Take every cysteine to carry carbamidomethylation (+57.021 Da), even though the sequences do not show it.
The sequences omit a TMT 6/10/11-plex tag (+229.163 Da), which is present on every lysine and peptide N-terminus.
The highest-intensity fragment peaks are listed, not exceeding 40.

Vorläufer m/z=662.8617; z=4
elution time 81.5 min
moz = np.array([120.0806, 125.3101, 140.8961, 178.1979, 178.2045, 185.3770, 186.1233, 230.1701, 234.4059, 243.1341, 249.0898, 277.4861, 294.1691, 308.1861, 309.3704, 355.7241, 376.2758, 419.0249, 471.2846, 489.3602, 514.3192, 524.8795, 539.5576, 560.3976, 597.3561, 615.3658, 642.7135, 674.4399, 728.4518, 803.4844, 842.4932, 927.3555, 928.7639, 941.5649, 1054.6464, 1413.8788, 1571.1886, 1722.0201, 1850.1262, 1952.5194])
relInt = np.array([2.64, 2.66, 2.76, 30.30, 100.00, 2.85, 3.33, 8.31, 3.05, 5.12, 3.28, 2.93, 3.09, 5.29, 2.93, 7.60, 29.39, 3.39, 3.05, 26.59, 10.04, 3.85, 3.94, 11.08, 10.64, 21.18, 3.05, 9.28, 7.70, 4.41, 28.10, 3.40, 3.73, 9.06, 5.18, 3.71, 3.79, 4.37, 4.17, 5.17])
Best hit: GAGVTLNVLEM(ox)TADDLENALK (very strong, 99%)
Modifications: oxidation on M11
Error: +1.2 ppm
Explained intensity: 47%
Backbone bonds with an ion: 11 of 20
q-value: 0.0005
Precursor neutral mass: 2647.418 Da
Marked peaks:
m/z 376.28: y1
m/z 842.49: b7
m/z 489.36: y2
m/z 615.37: b5
m/z 560.40: y3
m/z 597.36: b5-H2O
m/z 514.32: b4
m/z 674.44: y4
m/z 941.56: b8
m/z 230.17: tag ion
m/z 728.45: b6
m/z 1054.65: b9
m/z 243.13: internal-LE
m/z 803.48: y5
m/z 249.09: internal-M(ox)T

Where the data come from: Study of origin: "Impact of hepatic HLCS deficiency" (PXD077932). Organism(s): Mus musculus. The sample: run type: fraction series; material: liver; genotype: Hlcs floxed; time: 24 h fasted; tmt mix: eGFP-injected control and iCre-injected Hlcs liver knockout; fraction: 3. enzyme=trypsin. MS2 spectra: HCD, acquired on Orbitrap Fusion Lumos.